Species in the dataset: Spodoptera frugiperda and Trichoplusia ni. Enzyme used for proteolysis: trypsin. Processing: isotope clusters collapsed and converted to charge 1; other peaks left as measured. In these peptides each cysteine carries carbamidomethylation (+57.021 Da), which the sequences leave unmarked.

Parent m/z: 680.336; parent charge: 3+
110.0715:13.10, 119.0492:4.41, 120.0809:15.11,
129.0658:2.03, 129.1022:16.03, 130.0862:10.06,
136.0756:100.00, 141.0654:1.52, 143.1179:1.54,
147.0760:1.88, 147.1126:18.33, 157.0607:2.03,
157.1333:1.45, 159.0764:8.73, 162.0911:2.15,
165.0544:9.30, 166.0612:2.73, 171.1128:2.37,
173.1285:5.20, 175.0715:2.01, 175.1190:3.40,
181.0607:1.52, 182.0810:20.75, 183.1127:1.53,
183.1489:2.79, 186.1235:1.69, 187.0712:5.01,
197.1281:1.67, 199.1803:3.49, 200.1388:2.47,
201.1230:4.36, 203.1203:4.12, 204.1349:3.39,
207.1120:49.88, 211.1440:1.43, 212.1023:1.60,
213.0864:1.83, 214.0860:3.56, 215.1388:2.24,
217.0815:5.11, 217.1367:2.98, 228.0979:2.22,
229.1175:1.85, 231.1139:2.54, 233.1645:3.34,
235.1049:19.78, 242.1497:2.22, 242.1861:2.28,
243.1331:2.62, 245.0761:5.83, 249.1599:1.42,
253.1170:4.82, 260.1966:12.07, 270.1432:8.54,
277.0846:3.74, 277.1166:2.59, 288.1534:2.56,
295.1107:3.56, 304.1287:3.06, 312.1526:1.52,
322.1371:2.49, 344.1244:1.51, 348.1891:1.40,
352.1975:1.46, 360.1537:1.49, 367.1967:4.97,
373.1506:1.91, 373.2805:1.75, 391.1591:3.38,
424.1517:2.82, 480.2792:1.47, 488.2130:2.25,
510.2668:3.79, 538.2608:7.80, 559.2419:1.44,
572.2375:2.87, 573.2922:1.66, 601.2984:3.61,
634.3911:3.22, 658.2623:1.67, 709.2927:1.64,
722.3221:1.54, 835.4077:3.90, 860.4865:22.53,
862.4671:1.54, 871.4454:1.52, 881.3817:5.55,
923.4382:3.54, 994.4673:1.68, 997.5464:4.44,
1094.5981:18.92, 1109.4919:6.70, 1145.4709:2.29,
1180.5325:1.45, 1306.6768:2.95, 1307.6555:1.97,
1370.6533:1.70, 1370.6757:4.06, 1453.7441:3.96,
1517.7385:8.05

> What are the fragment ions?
{"147.11": "y1", "260.20": "y2", "373.28": "y3", "634.39": "y6", "860.49": "y8", "997.55": "y9", "1094.60": "y10", "1370.68": "y12", "1517.74": "y13", "573.29": "y15^3", "235.10": "b2", "322.14": "b3", "129.10": "y1-H2O", "130.09": "y1-NH3", "242.19": "y2-H2O", "1306.68": "y12-CH4SO", "1453.74": "y13-CH4SO", "304.13": "b3-H2O", "391.16": "b4-H2O", "207.11": "a2", "141.07": "internal-AS-H2O", "147.08": "internal-SS-CO", "157.06": "internal-SS-H2O", "159.08": "internal-AS", "173.13": "internal-SL-CO", "175.07": "internal-SS", "183.11": "internal-SL-H2O", "187.07": "internal-EG", "201.12": "internal-SL", "270.14": "internal-SSL-H2O", "277.08": "internal-M(ox)E", "288.15": "internal-SSL", "295.11": "internal-FM(ox)", "348.19": "internal-SLF", "424.15": "internal-FM(ox)E", "488.21": "internal-PEGGF", "601.30": "internal-PEGGFI", "110.07": "H immonium", "120.08": "F immonium", "136.08": "Y immonium"}

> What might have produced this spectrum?
1) YASSLFM(ox)EPHPEGGFILK, 0.99